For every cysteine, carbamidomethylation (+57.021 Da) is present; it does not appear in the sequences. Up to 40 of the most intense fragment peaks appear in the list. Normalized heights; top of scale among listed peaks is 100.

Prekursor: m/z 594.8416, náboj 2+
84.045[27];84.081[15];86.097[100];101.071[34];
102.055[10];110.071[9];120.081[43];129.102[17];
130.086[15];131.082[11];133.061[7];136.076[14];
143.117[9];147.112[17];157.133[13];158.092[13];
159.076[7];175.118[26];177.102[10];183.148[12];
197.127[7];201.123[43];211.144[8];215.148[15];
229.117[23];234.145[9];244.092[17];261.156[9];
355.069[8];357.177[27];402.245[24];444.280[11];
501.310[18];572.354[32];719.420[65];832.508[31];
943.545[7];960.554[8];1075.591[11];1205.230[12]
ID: IDQLFAVGGLR
Match probability: 0.99
Modified residues: none
Monoisotopic mass: 1187.6663 Da
Error: +2.0 ppm
Bonds covered: 8 of 10
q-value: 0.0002
Protein: Dynein axonemal heavy chain 5 (DNAH5, Q8TE73)
Location: 68-78
Explained peaks: immonium Q-NH3 = 84.045; immonium L/I = 86.097; immonium Q = 101.071; immonium F = 120.081; y1-NH3 = 158.092; y1 = 175.118; a2 = 201.123; b2 = 229.117; int. DQ = 244.092; b3 = 357.177; y4 = 402.245; y5 = 501.310; y6 = 572.354; y7 = 719.420; y8 = 832.508; y9-NH3 = 943.545; y9 = 960.554; y10 = 1075.591

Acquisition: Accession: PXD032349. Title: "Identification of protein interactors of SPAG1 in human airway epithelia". Biological source: Homo sapiens. The digest was prepared with trypsin. Instrument: Q Exactive HF, HCD.